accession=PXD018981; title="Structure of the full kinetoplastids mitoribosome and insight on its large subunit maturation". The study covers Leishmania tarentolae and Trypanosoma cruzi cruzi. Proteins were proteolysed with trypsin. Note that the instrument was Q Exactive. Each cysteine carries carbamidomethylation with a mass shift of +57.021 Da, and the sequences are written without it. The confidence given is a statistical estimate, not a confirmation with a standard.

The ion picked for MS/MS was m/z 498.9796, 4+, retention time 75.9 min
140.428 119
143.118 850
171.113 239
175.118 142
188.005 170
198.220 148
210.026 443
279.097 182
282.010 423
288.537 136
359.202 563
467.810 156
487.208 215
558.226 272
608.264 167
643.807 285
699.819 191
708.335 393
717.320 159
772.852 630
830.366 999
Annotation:
a2	143.118
b2	171.113
y1	175.118
int. YD	279.097
y3	359.202
y15^3	608.264
y11^2	643.807
y12-NH3^2	699.819
y5	708.335
y13^2	772.852
y14^2	830.366
Interpretation: AVYDEEGRGGHNYWPSR
Chance of being right: 90%
Error: +0.9 ppm
Matched intensity: 67%
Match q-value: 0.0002
Observed mass: 1991.889 Da
Order not shown by the fragments: A1-V2, G7-N12, Y13-W14, P15-S16